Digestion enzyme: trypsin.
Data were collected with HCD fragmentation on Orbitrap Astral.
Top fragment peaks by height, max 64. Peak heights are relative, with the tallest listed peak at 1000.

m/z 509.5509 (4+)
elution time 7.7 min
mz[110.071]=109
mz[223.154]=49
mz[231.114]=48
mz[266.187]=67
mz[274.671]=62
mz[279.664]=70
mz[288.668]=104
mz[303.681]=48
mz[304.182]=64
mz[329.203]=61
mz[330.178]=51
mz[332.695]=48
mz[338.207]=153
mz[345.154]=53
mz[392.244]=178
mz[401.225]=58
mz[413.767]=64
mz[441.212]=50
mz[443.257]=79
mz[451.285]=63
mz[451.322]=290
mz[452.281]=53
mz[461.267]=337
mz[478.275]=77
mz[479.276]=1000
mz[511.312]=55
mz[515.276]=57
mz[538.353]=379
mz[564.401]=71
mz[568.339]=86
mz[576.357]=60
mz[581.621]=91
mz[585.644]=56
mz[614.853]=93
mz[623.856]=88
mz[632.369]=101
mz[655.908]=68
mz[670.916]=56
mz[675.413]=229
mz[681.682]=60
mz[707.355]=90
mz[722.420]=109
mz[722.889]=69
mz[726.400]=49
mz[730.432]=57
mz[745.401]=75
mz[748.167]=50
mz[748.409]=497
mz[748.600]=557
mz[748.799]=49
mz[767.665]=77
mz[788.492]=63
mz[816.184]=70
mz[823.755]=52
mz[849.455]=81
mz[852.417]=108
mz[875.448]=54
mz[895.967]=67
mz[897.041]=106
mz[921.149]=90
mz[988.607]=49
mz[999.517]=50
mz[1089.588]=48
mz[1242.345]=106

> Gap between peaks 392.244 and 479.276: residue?
Observed difference: 87.032. Matching residue: serine (S). Residue mass: 87.032.

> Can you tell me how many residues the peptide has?
Residue count: 13.

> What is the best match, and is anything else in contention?
[TMTpro]-SSPPVQFSLLHSK[TMTpro]
Est. probability: 0.99
Other contenders: none found

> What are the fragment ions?
110.071 Imm-H, 329.203 y3-H2O 2+, 338.207 y3 2+, 392.244 b1, 451.285 y5 2+, 451.322 y1, 461.267 b2-H2O, 479.276 b2, 538.353 y2, 568.339 y7 2+, 623.856 y8-NH3 2+, 632.369 y8 2+, 675.413 y3, 730.432 y10 2+, 788.492 y4, 988.607 y6

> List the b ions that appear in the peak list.
b1 and b2.

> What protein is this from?
AP-2 complex subunit alpha-1 (AP2A1, O95782), residues 517 to 529.

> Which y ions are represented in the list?
y1, y2, y3, y4, y5, y6, y7, y8 and y10.

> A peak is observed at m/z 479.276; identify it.
At m/z 479.276 the ion is b2, which denotes the first 2 residues (SS), charge 1+.